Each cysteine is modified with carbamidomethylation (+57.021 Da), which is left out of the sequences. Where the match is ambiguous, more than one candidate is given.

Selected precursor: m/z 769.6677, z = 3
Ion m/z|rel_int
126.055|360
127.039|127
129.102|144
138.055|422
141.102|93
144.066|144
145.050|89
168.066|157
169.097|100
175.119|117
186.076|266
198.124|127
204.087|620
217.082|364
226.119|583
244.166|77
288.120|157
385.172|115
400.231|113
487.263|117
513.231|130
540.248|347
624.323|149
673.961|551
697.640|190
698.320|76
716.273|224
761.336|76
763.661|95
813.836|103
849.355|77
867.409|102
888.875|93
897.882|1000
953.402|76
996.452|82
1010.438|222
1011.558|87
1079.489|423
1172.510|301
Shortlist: {"TDAPQPATDESDPDQDHSPQR": 0.99}
Chemical formula: C92H139N29O41
Error: +5.6 ppm
Matched intensity: 63%
Backbone bonds with an ion: 12 of 20
Residues whose order the peaks leave open: T1-D2, T8-D12, P13-D14, Q15-D16, P19-Q20
Matched peaks:
mz,ion
897.88,y16++
226.12,internal-PQ
673.96,y18+++
1079.49,y9
217.08,b2
540.25,y9++
1010.44,y18++
697.64,y19+++
288.12,b3
624.32,y5
513.23,b5
198.12,internal-PQ-CO
487.26,y4
175.12,y1
385.17,b4
400.23,y3
813.84,y14++
867.41,y7
169.10,internal-AP
763.66,precursor-H2O+++
141.10,internal-AP-CO
888.88,y16-H2O++
849.36,y15++
953.40,y17-NH3++

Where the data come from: The material is from Bombyx mori. Sample details: extract: HILIC glycopeptide enrichment, trypsin in-solution digest. The digest was prepared with trypsin. Peptides were fragmented with HCD and the spectra were recorded on Q Exactive HF.